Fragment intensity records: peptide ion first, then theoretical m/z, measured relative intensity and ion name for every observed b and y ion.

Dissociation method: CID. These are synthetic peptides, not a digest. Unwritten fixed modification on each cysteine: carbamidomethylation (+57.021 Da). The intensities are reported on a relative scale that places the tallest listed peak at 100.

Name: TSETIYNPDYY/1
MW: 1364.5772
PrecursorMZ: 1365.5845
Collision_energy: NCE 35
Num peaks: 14
419.18 1 b4
460.17 1 y3
532.26 5 b5
557.22 54 y4
671.27 53 y5
695.32 7 b6
809.37 49 b7
834.33 31 y6
906.42 3 b8
947.41 5 y7
1021.45 16 b9
1048.46 9 y8
1177.50 4 y9
1184.51 100 b10

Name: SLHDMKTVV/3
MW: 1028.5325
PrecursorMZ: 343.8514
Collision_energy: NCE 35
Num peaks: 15
118.09 12 y1
201.12 6 b2
227.11 40 b4++
289.17 2 y5++
338.18 6 b3
356.68 4 b6++
407.20 3 b7++
415.22 14 y7++
446.30 3 y4
453.21 3 b4
456.73 100 b8++
471.76 6 y8++
577.34 1 y5
584.25 2 b5
712.34 4 b6

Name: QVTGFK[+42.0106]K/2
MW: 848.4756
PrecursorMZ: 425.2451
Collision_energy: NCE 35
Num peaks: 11
147.11 5 y1
228.13 15 b2
311.68 100 y5++
317.22 37 y2
329.18 2 b3
464.29 11 y3
521.31 56 y4
533.27 1 b5
622.36 52 y5
703.38 4 b6
721.42 2 y6

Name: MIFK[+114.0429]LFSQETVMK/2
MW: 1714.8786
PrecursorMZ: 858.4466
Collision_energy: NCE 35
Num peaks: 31
245.13 1 b2
278.15 13 y2
377.22 6 y3
392.20 4 b3
478.27 16 y4
485.24 2 y8++
541.78 2 y9++
555.29 1 b8++
607.31 17 y5
619.82 1 b9++
634.34 21 b4
662.85 20 y10++
670.34 4 b10++
719.87 5 b11++
735.37 14 y6
736.38 100 y11++
747.42 40 b5
785.39 7 b12++
792.93 7 y12++
822.40 69 y7
894.49 34 b6
969.47 85 y8
981.52 11 b7
1082.56 69 y9
1109.58 7 b8
1238.62 11 b9
1324.69 13 y10
1339.67 8 b10
1438.74 20 b11
1471.76 14 y11
1569.78 12 b12

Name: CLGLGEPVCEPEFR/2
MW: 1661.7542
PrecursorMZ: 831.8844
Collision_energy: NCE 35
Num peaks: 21
274.12 2 b2
322.19 4 y2
331.14 11 b3
444.23 6 b4
501.25 2 b5
517.24 4 y8++
548.28 23 y4
630.29 26 b6
677.33 8 y5
695.33 14 y12++
837.36 9 y6
936.42 2 y7
986.44 5 b9
1033.48 100 y8
1115.49 15 b10
1162.52 10 y9
1219.54 35 y10
1332.63 4 y11
1341.58 2 b12
1389.65 8 y12
1488.65 2 b13

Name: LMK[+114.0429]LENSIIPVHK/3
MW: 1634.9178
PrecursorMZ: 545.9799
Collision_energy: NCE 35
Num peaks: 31
240.65 3 y4++
244.14 2 b3++
245.13 7 b2
284.17 5 y2
297.19 7 y5++
353.73 4 y6++
365.20 2 b5++
383.24 3 y3
397.25 6 y7++
422.22 2 b6++
454.27 8 y8++
465.74 15 b7++
480.29 100 y4
487.27 12 b3
518.79 7 y9++
522.28 10 b8++
575.33 17 y10++
578.82 6 b9++
593.38 86 y5
600.35 6 b4
696.40 49 y11++
706.46 19 y6
729.40 10 b5
745.41 7 b12++
761.92 22 y12++
793.49 7 y7
843.44 5 b6
907.54 3 y8
930.47 12 b7
1043.56 13 b8
1156.64 2 b9

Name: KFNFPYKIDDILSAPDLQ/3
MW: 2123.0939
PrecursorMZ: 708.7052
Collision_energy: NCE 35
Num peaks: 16
260.16 1 y2
472.24 14 y4
537.28 2 b4
543.28 4 y5
577.31 1 b9++
630.31 5 y6
634.82 2 b10++
691.36 10 b11++
743.39 2 y7
747.90 36 b12++
791.42 20 b13++
826.94 95 b14++
875.46 3 b15++
932.98 42 b16++
989.52 100 b17++
998.51 2 y17++

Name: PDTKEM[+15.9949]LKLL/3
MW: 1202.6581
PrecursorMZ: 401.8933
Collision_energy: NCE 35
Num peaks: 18
132.10 7 y1
213.09 12 b2
245.19 10 y2
286.14 2 b5++
314.13 2 b3
373.28 4 y3
381.73 4 y6++
416.20 2 b7++
442.23 2 b4
445.77 5 y7++
480.25 31 b8++
486.36 5 y4
496.30 63 y8++
536.79 35 b9++
553.81 100 y9++
633.40 2 y5
762.44 2 y6
831.39 4 b7

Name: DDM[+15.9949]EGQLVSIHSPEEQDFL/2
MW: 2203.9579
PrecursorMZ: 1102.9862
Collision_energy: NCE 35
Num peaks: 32
507.14 3 b4
522.26 3 y4
564.16 2 b5
651.30 3 y5
692.22 7 b6
757.38 2 y13++
777.84 2 b14++
780.34 3 y6
805.30 20 b7
842.36 4 b15++
849.92 1 y15++
877.39 15 y7
904.37 50 b8
906.39 16 b16++
914.44 3 y16++
963.90 11 b17++
964.43 24 y8
987.96 13 y17++
991.40 6 b9
1037.44 62 b18++
1045.47 4 y18++
1214.57 10 y10
1241.55 8 b11
1301.60 100 y11
1328.58 6 b12
1400.67 21 y12
1513.75 12 y13
1554.67 7 b14
1641.81 1 y14
1683.72 8 b15
1698.83 5 y15
1811.78 2 b16